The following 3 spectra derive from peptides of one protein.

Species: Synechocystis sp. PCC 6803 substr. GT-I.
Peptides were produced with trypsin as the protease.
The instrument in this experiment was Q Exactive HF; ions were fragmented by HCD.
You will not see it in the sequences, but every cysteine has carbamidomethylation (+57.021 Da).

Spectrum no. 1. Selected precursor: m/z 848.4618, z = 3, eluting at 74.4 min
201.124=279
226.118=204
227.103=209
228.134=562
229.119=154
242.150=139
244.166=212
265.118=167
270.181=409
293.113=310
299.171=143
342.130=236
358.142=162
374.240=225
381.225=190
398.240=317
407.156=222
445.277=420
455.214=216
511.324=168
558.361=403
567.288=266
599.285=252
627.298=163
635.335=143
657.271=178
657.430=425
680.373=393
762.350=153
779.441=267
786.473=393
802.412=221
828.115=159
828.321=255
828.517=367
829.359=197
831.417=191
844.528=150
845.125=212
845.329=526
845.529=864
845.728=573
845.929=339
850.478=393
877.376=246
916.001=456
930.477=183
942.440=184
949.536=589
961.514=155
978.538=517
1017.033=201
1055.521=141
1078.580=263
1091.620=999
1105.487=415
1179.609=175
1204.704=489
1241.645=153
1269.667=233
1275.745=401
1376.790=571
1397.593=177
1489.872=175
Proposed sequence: GLVQISDPDELTAIIQAVIADHPK
Probability correct: 0.99
Not ruled out: none close
Assignments: 244.17 -> y2 | 270.18 -> b3 | 299.17 -> int. QAV | 342.13 -> int. PDE | 381.23 -> y3 | 398.24 -> b4 | 455.21 -> int. PDEL | 511.32 -> b5 | 567.29 -> y5 | 627.30 -> int. PDELTA | 680.37 -> y6 | 779.44 -> y7 | 850.48 -> y8 | 916.00 -> y17(2+) | 961.51 -> y9-NH3 | 978.54 -> y9 | 1017.03 -> y19(2+) | 1091.62 -> y10 | 1204.70 -> y11 | 1275.75 -> y12 | 1376.79 -> y13 | 1489.87 -> y14

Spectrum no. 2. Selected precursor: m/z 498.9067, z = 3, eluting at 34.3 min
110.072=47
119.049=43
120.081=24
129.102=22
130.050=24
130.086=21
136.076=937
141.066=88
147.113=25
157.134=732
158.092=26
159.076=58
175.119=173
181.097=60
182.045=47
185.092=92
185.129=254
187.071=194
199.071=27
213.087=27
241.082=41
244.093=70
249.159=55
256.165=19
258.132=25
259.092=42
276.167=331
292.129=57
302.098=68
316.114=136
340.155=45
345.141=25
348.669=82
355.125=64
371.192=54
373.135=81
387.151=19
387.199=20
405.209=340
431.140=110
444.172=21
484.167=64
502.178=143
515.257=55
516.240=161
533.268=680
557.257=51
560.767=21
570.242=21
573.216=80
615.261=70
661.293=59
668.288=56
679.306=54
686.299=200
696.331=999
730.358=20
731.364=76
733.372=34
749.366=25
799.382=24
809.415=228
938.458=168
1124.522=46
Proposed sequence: AIADGEEIYQETR
Probability correct: 0.99
Not ruled out: none close
Assignments: 136.08 -> immonium Y | 157.13 -> a2 | 158.09 -> y1-NH3 | 159.08 -> int. AD-CO | 175.12 -> y1 | 185.13 -> b2 | 187.07 -> int. AD | 241.08 -> int. EE-H2O | 244.09 -> int. ADG | 256.17 -> b3 | 258.13 -> y4-H2O(2+) | 259.09 -> int. EE | 276.17 -> y2 | 292.13 -> int. YQ | 302.10 -> int. DGE | 316.11 -> int. GEE | 340.16 -> y5-NH3(2+) | 348.67 -> y5(2+) | 371.19 -> b4 | 373.14 -> int. ADGE | 387.20 -> y3-H2O | 405.21 -> y3 | 431.14 -> int. DGEE | 515.26 -> y4-H2O | 516.24 -> y4-NH3 | 533.27 -> y4 | 557.26 -> b6 | 668.29 -> b7-H2O | 679.31 -> y5-NH3 | 686.30 -> b7 | 696.33 -> y5 | 799.38 -> b8 | 809.42 -> y6 | 938.46 -> y7 | 1124.52 -> y9

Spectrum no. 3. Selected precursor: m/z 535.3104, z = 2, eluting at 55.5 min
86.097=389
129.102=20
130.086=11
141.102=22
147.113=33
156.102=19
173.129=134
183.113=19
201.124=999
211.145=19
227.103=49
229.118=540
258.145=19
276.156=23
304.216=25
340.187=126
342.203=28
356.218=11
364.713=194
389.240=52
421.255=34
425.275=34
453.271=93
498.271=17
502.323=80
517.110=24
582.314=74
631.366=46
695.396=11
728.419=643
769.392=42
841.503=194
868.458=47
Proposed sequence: DILPELLEK
Probability correct: 0.99
Not ruled out: none close
Assignments: 86.10 -> immonium L/I | 129.10 -> y1-H2O | 130.09 -> y1-NH3 | 147.11 -> y1 | 201.12 -> a2 | 211.15 -> int. LP | 227.10 -> int. PE | 229.12 -> b2 | 258.15 -> y2-H2O | 276.16 -> y2 | 340.19 -> int. LPE | 342.20 -> b3 | 356.22 -> int. ELL | 364.71 -> y6(2+) | 389.24 -> y3 | 421.26 -> y7(2+) | 453.27 -> int. ILPE | 502.32 -> y4 | 582.31 -> int. PELLE | 631.37 -> y5 | 728.42 -> y6 | 841.50 -> y7

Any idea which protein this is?
Aspartyl/glutamyl-tRNA(Asn/Gln) amidotransferase subunit B (gatB, P74215).

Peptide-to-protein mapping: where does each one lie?
AIADGEEIYQETR (254-266), DILPELLEK (408-416), GLVQISDPDELTAIIQAVIADHPK (428-451).

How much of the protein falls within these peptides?
They cover 46 of 495 residues (9%).